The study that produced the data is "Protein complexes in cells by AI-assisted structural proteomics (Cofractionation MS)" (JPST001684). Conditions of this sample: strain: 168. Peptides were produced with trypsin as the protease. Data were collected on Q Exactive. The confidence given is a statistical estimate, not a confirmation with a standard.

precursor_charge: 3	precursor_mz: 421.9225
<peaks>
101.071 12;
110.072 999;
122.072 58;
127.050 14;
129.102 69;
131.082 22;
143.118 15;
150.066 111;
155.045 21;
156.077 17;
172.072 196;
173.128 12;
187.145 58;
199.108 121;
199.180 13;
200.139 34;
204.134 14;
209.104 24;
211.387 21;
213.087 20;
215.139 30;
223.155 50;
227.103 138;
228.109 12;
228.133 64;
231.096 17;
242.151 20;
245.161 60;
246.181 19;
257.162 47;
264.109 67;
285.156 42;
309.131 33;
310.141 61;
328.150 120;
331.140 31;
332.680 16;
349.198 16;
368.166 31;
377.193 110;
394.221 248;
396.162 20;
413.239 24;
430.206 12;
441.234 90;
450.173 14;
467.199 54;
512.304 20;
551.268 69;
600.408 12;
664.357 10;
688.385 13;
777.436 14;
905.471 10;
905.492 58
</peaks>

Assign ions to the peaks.
imm Q: 101.071
imm H: 110.072
y1-H2O+: 129.102
y2+: 246.181
b5++: 332.680
b4+: 551.268
y5+: 600.408
b5+: 664.357
b6+: 777.436
b7+: 905.492

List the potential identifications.
1) RQEHILQIVK - near certain, 98%

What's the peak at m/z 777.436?
m/z 777.436 is assigned as b6+, that is, the first 6 residues (RQEHIL), charge 1+.

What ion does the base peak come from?
The ion imm H gives the peak at m/z 110.072; it corresponds to the immonium ion of histidine.

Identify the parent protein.
Transcriptional repressor CcpN (ccpN, O34994), residues 9 to 18.